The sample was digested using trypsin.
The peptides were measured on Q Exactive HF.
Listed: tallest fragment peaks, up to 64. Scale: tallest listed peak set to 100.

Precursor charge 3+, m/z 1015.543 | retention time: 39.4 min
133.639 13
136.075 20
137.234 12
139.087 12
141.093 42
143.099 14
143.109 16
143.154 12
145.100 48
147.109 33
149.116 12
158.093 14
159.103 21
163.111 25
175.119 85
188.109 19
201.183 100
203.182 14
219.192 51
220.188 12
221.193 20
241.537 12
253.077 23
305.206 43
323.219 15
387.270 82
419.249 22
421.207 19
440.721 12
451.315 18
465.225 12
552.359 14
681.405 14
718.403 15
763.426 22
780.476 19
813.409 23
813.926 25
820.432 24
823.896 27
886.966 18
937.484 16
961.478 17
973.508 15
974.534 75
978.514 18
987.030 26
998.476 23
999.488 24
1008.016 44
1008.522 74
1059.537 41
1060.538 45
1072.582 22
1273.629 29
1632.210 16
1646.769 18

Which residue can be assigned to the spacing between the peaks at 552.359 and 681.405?
They sit 129.046 apart, and that matches glutamate (E) (residue mass 129.043).

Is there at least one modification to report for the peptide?
Yes, the peptide is modified: an iTRAQ 8-plex tag on the N-terminus, an iTRAQ 8-plex tag on K7 and an iTRAQ 8-plex tag on K19.

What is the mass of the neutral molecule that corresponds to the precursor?
3043.607 Da = 3 × (m/z − 1.00728).

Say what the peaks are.
- 451.315: y1 +K[iTRAQ8plex]
- 552.359: y2 +T
- 681.405: y3 +E
- 780.476: y4 +V
- 1072.582: y6 +YE
- 419.249: b1 +[iTRAQ8plex]-N
- 763.426: b5
- 820.432: b6 +G
- 886.966: b11++
- 937.484: b12++ +T
- 987.030: b13++ +V
- 1646.769: y11-NH3
- 823.896: y11-NH3++
- 978.514: b13-NH3++
- 1059.537: b14-H2O++
- 136.075: immonium Y

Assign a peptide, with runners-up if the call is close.
[iTRAQ8plex]-NSSVAGK[iTRAQ8plex]EEDFTVYEVETK[iTRAQ8plex] (0.99)

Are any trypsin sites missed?
The chain stayed uncut after K7, which makes 1.

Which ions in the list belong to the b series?
b1, b5, b6, b11, b12 and b13.

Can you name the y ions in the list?
y1, y2, y3, y4 and y6.

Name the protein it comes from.
Putative beta-tubulin (C7M84_019241, A0A423SFE4), residues 308 to 326.